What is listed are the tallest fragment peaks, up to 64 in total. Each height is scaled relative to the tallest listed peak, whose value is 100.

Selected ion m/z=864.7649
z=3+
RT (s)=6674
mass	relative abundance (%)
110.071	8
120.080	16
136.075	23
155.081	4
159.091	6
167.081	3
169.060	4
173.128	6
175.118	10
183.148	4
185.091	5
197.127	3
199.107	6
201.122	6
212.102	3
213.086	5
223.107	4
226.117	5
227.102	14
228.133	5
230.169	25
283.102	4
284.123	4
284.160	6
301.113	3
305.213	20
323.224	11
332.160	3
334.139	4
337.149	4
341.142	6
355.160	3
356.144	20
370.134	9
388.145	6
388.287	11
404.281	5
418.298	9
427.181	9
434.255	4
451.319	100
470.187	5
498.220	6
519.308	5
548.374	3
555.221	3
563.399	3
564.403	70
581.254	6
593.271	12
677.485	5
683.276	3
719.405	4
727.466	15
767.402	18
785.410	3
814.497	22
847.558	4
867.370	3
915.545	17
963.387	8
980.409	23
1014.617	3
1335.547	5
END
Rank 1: EGNSPSFFNPEEAATVTSYLK(+304.21)
Match confidence: very high, 99%
Elemental formula: C110[13C]7H175N25[15N]2O39
Error: +0.5 ppm
Cleavages seen: 10 of 20
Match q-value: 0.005
From protein: Putative helicase MOV-10 (Mov10, P23249)
Protein's organism: Mus musculus
Order taken from the database: E1-N3, P5-N9, P10-E12, A13-T15
Explained peaks:
ion	m/z
imm(F)	120.08
imm(Y)	136.08
int. SP-18	167.08
b2-18	169.06
int. TV-28	173.13
int. SP	185.09
int. PE-28	199.11
int. TV	201.12
int. NP	212.10
int. PE	227.10
b3-18	283.10
b3	301.11
intact tag	305.21
int. PSF	332.16
int. NPE	341.14
int. PEE	356.14
b4-18	370.13
b4	388.15
int. PEEA	427.18
y1	451.32
int. NPEE	470.19
int. PEEAA	498.22
y2	564.40
int. PSFFN	593.27
y3	727.47
y4	814.50
y5	915.55
b9-17	963.39
b9	980.41
y6	1014.62
b12	1335.55

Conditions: Sample species: Mus musculus. Sample details: material: chondrocytes; extract: total protein (unenriched); fraction: 11. Cleavage enzyme: trypsin. MS used: Orbitrap Fusion Lumos.